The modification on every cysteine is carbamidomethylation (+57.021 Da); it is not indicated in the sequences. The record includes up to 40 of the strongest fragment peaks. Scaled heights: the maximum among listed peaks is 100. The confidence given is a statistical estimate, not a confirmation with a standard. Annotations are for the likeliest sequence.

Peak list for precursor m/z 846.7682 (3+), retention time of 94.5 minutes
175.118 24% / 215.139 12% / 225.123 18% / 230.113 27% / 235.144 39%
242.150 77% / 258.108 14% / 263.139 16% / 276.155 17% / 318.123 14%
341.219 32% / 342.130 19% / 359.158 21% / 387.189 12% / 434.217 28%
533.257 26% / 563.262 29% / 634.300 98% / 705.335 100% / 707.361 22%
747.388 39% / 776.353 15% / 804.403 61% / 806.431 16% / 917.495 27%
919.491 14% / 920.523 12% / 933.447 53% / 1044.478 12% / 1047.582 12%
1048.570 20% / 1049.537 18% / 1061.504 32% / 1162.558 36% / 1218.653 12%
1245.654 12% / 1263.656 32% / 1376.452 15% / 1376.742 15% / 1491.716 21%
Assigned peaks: 175.12 y(1) | 434.22 y(3) | 563.26 y(4) | 634.30 y(5) | 705.34 y(6) | 804.40 y(7) | 933.45 y(8) | 1061.50 y(9) | 1162.56 y(10) | 1491.72 y(13) | 242.15 b(2) | 341.22 b(3) | 1047.58 b(9) | 1263.66 b(11) | 1376.74 b(12) | 917.50 b(16)²⁺ | 318.12 y(2)-NH3 | 1044.48 y(9)-NH3 | 225.12 b(2)-NH3 | 1245.65 b(11)-H2O | 215.14 internal-IT | 230.11 internal-TQ | 258.11 internal-QE | 359.16 internal-TQE
Candidate sequences:
#1 LQVLELDHVSEITQEVAAEVCR - 99%
Formula: C108H180N30O38S | Theoretical neutral mass: 2537.2796 Da | Mass error: +1.3 ppm | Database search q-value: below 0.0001 | Protein's organism: Mus musculus | Order taken from the database: L1-Q2, L4-V9, S10-E11, V20-C21

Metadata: The biological material was derived from Mus musculus. Experimental condition: strain: C57; material: sensorimotor cortex homogenate; treatment: alpha-synuclein preformed fibrils; time: 3 months post-injection; extract: phosphopeptide enrichment (PolyMAC). The digesting enzyme was trypsin. For these measurements the instrument was Orbitrap Fusion Lumos and fragmentation was done by HCD.